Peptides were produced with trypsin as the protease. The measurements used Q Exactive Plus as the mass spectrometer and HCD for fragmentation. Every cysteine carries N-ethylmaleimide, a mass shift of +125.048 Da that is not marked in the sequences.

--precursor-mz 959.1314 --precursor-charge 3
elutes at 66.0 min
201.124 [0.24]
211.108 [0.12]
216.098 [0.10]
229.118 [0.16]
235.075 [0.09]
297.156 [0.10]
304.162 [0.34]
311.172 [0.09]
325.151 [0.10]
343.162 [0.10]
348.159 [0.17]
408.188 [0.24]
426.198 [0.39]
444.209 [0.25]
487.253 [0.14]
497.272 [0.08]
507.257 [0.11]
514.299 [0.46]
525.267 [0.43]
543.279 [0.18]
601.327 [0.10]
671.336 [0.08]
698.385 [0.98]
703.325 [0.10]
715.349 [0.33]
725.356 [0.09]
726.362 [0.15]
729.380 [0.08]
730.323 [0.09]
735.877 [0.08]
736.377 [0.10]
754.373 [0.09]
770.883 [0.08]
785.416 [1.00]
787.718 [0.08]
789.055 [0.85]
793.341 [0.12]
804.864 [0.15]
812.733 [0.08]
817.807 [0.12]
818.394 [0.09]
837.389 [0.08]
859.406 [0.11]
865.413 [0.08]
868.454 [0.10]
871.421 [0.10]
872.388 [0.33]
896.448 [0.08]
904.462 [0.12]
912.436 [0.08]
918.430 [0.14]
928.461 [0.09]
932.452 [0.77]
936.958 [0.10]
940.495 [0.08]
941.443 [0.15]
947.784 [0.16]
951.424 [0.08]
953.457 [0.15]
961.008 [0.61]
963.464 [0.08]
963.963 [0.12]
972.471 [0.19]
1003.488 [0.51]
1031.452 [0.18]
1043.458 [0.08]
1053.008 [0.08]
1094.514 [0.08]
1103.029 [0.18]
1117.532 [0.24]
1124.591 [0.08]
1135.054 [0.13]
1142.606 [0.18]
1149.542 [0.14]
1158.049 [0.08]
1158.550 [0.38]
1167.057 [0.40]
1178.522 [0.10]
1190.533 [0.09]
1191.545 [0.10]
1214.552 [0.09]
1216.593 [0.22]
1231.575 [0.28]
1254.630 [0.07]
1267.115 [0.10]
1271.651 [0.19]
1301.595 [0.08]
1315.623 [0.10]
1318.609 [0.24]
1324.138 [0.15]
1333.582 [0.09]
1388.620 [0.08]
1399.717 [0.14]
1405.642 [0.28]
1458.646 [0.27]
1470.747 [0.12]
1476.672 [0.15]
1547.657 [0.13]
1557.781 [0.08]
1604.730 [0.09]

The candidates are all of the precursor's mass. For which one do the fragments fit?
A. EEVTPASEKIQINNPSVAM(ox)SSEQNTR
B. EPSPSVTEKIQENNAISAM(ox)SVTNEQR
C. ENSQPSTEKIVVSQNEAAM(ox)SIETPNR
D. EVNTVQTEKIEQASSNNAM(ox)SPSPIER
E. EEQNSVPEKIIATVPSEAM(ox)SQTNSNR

D
Matches among the b and y ions: 0 for A, 0 for B, 5 for C, 32 for D and 1 for E.

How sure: near certain, 99%
Explained peaks:
y7	785.42
y6	698.39
y8	932.45
y9	1003.49
y4	514.30
b5-H2O	525.27
y21 2+	1167.06
b4-H2O	426.20
y21-NH3 2+	1158.55
y2	304.16
y11	1231.58
y13	1405.64
b4	444.21
y12	1318.61
y10	1117.53
a2	201.12
y22 2+	1216.59
b11	1271.65
b18 2+	972.47
y20 2+	1103.03
b5	543.28
b10	1142.61
b2	229.12
parent-NH3 3+	953.46
y14	1476.67
y24 2+	1324.14
b12	1399.72
internal QTEK	487.25
y21-CH4SO 2+	1135.05
b13	1470.75
b18-NH3 2+	963.96
b2-H2O	211.11
y8-CH4SO	868.45
b16-NH3 2+	871.42
internal NT	216.10
b3	343.16
b13 2+ isotope	736.38
y23 2+	1267.12
y13 2+	703.33
y5	601.33
b17 2+	936.96
y24-NH3 2+	1315.62
b3-H2O	325.15
b7-H2O	754.37
y15	1604.73
y11-NH3	1214.55
y14-NH3 2+	730.32
internal M(ox)S	235.08
b18-H2O 2+	963.46
y21-H2O 2+	1158.05
b10-H2O	1124.59
b13 2+	735.88
y20-NH3 2+	1094.51
y13-NH3	1388.62
b14	1557.78
y4-NH3	497.27
b6	671.34
b14-NH3 2+	770.88
b11-NH3	1254.63